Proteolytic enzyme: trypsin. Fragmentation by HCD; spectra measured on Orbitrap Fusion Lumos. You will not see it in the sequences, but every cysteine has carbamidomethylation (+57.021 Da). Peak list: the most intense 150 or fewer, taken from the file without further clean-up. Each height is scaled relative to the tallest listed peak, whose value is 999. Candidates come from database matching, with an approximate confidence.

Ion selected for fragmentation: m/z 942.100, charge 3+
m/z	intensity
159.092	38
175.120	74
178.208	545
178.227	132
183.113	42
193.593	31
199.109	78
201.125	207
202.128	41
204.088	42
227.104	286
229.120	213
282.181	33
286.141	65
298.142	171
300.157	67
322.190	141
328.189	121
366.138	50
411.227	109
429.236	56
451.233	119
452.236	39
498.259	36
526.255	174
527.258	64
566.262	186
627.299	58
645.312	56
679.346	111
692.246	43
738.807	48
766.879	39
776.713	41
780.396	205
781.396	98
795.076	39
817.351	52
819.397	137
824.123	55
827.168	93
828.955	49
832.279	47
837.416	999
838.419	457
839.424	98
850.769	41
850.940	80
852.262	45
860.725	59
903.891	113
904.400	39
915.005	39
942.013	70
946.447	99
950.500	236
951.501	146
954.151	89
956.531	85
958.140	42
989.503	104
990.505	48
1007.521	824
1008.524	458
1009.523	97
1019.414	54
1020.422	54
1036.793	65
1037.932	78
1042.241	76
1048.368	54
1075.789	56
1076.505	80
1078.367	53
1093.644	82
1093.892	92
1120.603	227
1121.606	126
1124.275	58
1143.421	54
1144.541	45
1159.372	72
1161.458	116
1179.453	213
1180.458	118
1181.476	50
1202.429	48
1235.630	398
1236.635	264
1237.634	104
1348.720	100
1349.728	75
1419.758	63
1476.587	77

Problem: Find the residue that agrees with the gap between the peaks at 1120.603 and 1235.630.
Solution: The residue mass of aspartate (D) is 115.027, which matches the gap of 115.027.

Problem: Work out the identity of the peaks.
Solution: 175.12 [y1] | 322.19 [y2] | 451.23 [y3] | 566.26 [y4] | 679.35 [y5] | 780.40 [y6] | 837.42 [y7] | 950.50 [y8] | 1007.52 [y9] | 1120.60 [y10] | 1235.63 [y11] | 1348.72 [y12] | 1419.76 [y13] | 229.12 [b2] | 328.19 [b3] | 429.24 [b4] | 645.31 [b6] | 1019.41 [b10] | 1179.45 [b11] | 1476.59 [b14] | 819.40 [y7-H2O] | 989.50 [y9-H2O] | 411.23 [b4-H2O] | 498.26 [b5-H2O] | 627.30 [b6-H2O] | 201.13 [a2] | 199.11 [internal PE-CO] | 227.10 [internal PE] | 286.14 [internal DLG] | 298.14 [internal PEA] | 300.16 [internal AID] | 526.26 [internal PEAID] | 202.13 [a2 iso1] | 452.24 [y3 iso1] | 527.26 [internal PEAID iso1] | 781.40 [y6 iso1] | 838.42 [y7 iso1] | 839.42 [y7 iso2] | 951.50 [y8 iso1] | 990.51 [y9-H2O iso1] | 1008.52 [y9 iso1] | 1009.52 [y9 iso2] | 1020.42 [b10 iso1] | 1121.61 [y10 iso1] | 1180.46 [b11 iso1] | 1236.64 [y11 iso1] | 1237.63 [y11 iso2] | 1349.73 [y12 iso1]

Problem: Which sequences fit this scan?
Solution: EVVTSEDGSDCPEAIDLGIGTLDEFR (confidence 0.99)

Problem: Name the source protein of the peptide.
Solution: Fibrinogen alpha chain (EGK_16176, G7MS63), residues 465 to 490 (not unique: other genes encoding it, 2).

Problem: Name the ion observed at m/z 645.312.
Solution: The ion at m/z 645.312 is b6, corresponding to the first 6 residues (EVVTSE), charge 1+.